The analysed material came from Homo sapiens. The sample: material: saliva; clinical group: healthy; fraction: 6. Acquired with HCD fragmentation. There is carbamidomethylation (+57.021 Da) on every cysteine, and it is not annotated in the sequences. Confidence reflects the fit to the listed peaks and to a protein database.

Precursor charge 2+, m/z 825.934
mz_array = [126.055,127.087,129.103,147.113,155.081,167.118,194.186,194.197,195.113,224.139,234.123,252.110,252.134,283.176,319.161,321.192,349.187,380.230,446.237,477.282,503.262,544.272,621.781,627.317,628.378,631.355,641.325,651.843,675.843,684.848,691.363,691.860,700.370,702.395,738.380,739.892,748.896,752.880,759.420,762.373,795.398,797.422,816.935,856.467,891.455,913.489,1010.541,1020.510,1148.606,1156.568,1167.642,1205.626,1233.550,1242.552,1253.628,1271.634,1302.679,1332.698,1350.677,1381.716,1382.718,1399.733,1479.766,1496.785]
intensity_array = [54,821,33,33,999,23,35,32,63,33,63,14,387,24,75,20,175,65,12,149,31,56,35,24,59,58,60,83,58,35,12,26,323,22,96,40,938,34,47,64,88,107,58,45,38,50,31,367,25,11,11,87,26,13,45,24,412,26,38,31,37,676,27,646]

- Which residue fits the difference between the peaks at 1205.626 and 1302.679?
  The observed gap, 97.053, agrees with the residue mass of proline (P), 97.053.

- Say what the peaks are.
  y1 +K 147.113, y3 +GD 319.161, y5 +PQ 544.272, y6 +P 641.325, y7 +P 738.380, y8 +G 795.398, y10 +PQ 1020.510, y11 +K 1148.606, y12 +G 1205.626, y13 +P 1302.679, y13(2+) 651.843, y14 +P 1399.733, y14(2+) 700.370, y15 +P 1496.785, y15(2+) 748.896, y16(2+) +P 797.422, b2 +GP 155.081, b3 +P 252.134, b4 +P 349.187, b5 +P 446.237, b6 +G 503.262, b7 +K 631.355, b9 +PQ 856.467, b10 +G 913.489, b11 +P 1010.541, b14 +PPQ 1332.698, b16(2+) +GD 752.880, y1-H2O 129.103, y14-H2O 1381.716, y14-H2O(2+) 691.363, y14-NH3(2+) 691.860, y15-NH3 1479.766, y15-H2O(2+) 739.892, b3-H2O 234.123, a2 127.087, a3 224.139, a4 321.192, precursor-H2O(2+) 816.935, internal PP-CO 167.118, internal PP 195.113, internal PGK 283.176, internal PPGK 380.230, internal PPPGK 477.282, y14-H2O isotope 1382.718

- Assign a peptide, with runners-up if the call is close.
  {"GPPPPGKPQGPPPQGDK": "very high"}

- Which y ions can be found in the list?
  y1, y3, y5, y6, y7, y8, y10, y11, y12, y13, y14, y15 and y16.